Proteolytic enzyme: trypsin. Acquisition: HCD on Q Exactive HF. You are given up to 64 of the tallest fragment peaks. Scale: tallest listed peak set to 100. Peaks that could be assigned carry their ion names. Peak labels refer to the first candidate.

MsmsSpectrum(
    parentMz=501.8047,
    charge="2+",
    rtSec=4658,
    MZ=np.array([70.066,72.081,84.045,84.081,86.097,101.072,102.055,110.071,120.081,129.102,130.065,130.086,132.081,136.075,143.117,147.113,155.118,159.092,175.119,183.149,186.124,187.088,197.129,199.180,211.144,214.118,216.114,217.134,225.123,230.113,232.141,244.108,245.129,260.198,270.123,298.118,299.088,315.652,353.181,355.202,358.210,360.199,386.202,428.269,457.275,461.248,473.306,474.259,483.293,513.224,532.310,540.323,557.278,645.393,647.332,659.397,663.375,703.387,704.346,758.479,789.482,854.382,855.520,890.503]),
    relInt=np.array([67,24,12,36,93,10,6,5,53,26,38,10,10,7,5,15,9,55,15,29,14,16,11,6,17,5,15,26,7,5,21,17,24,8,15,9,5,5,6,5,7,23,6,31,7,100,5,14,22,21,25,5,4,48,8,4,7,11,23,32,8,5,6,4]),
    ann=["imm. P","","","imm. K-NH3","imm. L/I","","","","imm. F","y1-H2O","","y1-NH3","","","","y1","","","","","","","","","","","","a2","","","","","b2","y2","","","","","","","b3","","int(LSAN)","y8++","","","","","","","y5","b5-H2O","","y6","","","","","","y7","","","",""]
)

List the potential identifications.
FPILSANIK
Chance of being right: 99%

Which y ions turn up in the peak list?
y1, y2, y5, y6, y7 and y8.

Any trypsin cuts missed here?
Missed sites: 0.